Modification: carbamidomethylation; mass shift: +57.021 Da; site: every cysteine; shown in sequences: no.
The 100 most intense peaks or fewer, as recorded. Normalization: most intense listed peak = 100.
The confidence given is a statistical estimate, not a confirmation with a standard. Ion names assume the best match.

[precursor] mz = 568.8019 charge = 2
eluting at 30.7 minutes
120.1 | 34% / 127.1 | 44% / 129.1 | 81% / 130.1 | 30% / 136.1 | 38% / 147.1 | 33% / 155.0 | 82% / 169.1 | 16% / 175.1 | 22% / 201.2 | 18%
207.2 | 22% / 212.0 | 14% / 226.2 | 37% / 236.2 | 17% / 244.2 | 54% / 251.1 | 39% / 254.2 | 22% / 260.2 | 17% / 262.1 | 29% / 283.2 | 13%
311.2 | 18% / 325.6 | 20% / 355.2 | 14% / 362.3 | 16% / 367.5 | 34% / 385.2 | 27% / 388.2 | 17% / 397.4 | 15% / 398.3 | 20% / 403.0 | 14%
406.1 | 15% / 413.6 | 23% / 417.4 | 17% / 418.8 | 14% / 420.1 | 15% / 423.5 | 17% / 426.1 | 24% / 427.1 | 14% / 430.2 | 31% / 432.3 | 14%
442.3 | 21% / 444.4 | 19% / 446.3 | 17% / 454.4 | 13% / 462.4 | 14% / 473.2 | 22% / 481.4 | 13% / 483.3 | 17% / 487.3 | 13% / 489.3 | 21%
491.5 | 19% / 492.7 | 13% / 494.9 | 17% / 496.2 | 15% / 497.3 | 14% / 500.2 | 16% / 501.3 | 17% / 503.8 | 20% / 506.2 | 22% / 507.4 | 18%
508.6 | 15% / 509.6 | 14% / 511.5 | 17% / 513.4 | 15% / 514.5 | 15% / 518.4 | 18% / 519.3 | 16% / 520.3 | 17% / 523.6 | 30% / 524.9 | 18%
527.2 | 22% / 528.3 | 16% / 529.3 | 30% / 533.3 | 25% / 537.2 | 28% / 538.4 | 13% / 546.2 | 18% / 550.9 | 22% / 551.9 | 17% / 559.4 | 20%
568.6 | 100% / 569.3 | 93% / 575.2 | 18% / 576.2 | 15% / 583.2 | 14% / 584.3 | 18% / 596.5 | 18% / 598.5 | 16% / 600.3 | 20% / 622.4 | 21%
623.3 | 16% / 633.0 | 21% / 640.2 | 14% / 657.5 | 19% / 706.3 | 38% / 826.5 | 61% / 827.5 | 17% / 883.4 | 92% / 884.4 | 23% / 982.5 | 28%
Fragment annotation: 147.1 (y1); 244.2 (y2); 430.2 (y4); 529.3 (y5); 600.3 (y6); 826.5 (y8); 883.4 (y9); 442.3 (y9++); 982.5 (y10); 155.0 (b2); 254.2 (b3); 311.2 (b4); 537.2 (b6); 129.1 (y1-H2O); 355.2 (y3-H2O); 236.2 (b3-H2O); 127.1 (a2); 226.2 (a3); 283.2 (a4); 538.4 (b6 isotope); 827.5 (y8 isotope); 884.4 (y9 isotope)
Peptide call: GPVGPEAVGEPK [99%]
Calculated monoisotopic mass: 1135.5873 Da; Bonds covered: 8 of 11; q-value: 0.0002; Order not fixed by the main ion series: G1-P2, P5-E6, G9-E10

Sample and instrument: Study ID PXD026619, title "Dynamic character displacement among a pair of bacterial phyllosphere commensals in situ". Species listed for the study: Rhizobium sp. Leaf68 and Sphingomonas sp. Leaf257. Digestion protease: trypsin. Measured on Orbitrap Fusion (HCD). Fragment m/z values are accurate only to about 0.5.